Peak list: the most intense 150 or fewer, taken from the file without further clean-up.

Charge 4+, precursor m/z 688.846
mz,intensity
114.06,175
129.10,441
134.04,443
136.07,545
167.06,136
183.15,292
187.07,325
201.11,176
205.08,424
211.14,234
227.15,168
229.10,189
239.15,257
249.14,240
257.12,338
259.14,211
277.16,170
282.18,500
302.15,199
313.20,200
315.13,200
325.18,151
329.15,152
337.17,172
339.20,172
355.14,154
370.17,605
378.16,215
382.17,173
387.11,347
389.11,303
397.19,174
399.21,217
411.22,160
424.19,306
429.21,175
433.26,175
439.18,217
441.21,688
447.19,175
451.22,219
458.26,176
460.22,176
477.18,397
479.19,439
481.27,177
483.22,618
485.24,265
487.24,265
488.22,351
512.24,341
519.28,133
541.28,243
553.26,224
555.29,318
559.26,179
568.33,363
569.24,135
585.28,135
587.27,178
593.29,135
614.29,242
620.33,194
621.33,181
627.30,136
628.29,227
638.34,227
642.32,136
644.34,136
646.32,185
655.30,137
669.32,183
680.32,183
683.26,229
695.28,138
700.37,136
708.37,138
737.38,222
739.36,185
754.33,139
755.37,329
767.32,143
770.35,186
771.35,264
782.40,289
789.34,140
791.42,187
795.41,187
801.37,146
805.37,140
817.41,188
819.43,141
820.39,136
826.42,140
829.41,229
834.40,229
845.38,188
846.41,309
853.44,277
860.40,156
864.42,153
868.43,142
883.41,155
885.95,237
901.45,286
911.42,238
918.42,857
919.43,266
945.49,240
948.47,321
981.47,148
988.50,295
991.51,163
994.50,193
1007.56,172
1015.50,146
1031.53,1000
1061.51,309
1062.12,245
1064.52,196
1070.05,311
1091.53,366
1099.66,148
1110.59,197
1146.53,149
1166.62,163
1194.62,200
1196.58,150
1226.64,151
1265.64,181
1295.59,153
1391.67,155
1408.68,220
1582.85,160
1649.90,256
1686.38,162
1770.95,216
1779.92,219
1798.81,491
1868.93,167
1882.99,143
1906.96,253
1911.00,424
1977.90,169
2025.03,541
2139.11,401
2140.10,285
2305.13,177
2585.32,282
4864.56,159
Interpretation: [Acetyl]-AQQAADKYLYVDKNFINNPLAQAD (prob. 99%)
Modifications: acetylation on the N-terminus; Chemical formula: C123H186N32O40; Matched intensity: 33%; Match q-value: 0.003; Source protein: Myosin-9 (MYH9, P35579); Protein positions: 2-25; Species: Homo sapiens; Observed mass: 2751.355 Da; Stretches of unproven order: V11-D12, K13-I16, P19-Q22
What each peak is: b(1) = 114.06; y(1) = 134.04; Y immonium = 136.07; y(2)-H2O = 187.07; y(2) = 205.08; PLA internal = 282.18; y(3)-H2O = 315.13; NPL internal = 325.18; b(3) = 370.17; b(4)-NH3 = 424.19; b(4) = 441.21; b(8)-NH3 2+ = 451.22; b(5) = 512.24; b(6) = 627.30; b(11)-H2O 2+ = 638.34; b(7)-H2O = 737.38; b(7) = 755.37; b(14)-NH3 2+ = 817.41; b(8)-NH3 = 901.45; b(8) = 918.42; b(8) isotope = 919.43; b(9) = 1031.53; b(18)-NH3 2+ = 1061.51; b(18) 2+ = 1070.05; b(20)-NH3 2+ = 1166.62; b(10) = 1194.62; b(22)-H2O 2+ = 1265.64; b(12)-NH3 = 1391.67; b(12) = 1408.68; b(15)-H2O = 1779.92; a(16) = 1882.99; b(16) = 1911.00; b(17) = 2025.03; b(18) = 2139.11; b(18) isotope = 2140.10

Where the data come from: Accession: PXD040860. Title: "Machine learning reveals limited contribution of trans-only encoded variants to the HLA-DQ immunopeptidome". Organism: Homo sapiens. Conditions of this sample: run type: fraction series; strain: IHW09031; material: HLA-homozygous B lymphoblastoid cells; medium: RPMI with 15% fetal bovine serum and sodium pyruvate; extract: HLA-DQ-bound peptides (SPVL3 antibody affinity eluate); fraction: RP-HPLC fraction 24. Data were acquired on peptides that had not been treated with a protease. The peptides were measured on TripleTOF 5600.